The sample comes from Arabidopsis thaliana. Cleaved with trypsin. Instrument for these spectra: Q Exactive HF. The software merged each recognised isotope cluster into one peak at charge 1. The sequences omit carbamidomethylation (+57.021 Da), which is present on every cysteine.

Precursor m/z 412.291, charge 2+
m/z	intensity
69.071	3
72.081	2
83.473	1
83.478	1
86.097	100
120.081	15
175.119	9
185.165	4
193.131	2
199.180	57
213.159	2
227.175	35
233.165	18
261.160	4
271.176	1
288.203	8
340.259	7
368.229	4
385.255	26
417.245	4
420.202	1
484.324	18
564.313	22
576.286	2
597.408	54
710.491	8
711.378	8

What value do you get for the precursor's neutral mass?
Result 822.567 Da; calc: (m/z − 1.00728) × 2.

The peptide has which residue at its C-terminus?
Arginine (R)

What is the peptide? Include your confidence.
#1 ILLVPIR | 0.99

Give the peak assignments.
ion	m/z
imm V	72.081
imm L/I	86.097
y1	175.119
internal LV-CO	185.165
a2	199.180
internal LV	213.159
b2	227.175
y2-NH3	271.176
y2	288.203
b3	340.259
y3-NH3	368.229
y3	385.255
y4	484.324
y5	597.408
y6	710.491

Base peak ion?
Peak at m/z 86.097, assigned imm L/I: the immonium ion of leucine or isoleucine.

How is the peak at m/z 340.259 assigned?
You are looking at b3 at m/z 340.259, which corresponds to the first 3 residues (ILL), charge 1+.

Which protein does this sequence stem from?
Putative transcription elongation factor SPT5 homolog 1 (At4g08350, Q9STN3), residues 253 to 259.

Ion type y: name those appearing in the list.
y1, y2, y3, y4, y5 and y6.